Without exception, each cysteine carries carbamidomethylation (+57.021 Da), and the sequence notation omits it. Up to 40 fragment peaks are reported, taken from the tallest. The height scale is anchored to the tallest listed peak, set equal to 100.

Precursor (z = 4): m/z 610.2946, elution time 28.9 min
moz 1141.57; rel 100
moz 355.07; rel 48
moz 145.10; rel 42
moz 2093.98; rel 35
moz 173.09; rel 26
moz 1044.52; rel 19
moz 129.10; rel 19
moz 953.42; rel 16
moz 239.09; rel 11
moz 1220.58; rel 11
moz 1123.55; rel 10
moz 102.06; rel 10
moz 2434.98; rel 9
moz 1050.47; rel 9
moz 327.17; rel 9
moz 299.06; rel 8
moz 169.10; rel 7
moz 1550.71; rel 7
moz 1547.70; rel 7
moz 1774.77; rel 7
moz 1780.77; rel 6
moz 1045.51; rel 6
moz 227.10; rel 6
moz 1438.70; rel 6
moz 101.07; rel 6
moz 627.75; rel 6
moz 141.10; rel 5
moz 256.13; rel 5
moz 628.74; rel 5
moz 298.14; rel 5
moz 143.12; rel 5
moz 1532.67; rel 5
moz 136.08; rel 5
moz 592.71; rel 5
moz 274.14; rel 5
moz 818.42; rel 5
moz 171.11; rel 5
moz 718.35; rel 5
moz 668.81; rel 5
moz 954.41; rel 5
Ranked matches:
1) TATAPEDDKAPAEPPEGEEKVEK (confidence 0.90)
PTMs: none; Monoisotopic mass: 2437.1496 Da; Share of listed intensity explained: 61%; Cleavages seen: 7 of 22; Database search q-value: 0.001; Organism: Mus musculus; Residues the ladder does not order: T1-A2, P5-A10, P11-E13, P15-E16, G17-K23
Marked peaks:
102.06,E immonium
129.10,y1-H2O
141.10,internal AP-CO
145.10,a2
169.10,internal AP
173.09,b2
227.10,internal PE
256.13,b3-H2O
274.14,b3
298.14,internal APE
327.17,b4-H2O
818.42,y7
1044.52,y9
1123.55,y10-H2O
1141.57,y10
1438.70,y13
2093.98,y19

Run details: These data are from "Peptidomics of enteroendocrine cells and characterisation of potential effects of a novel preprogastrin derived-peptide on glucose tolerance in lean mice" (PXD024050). The sample is from Mus musculus. No enzymatic digestion preceded the measurement of these peptides. Measurements were performed with Q Exactive as the instrument.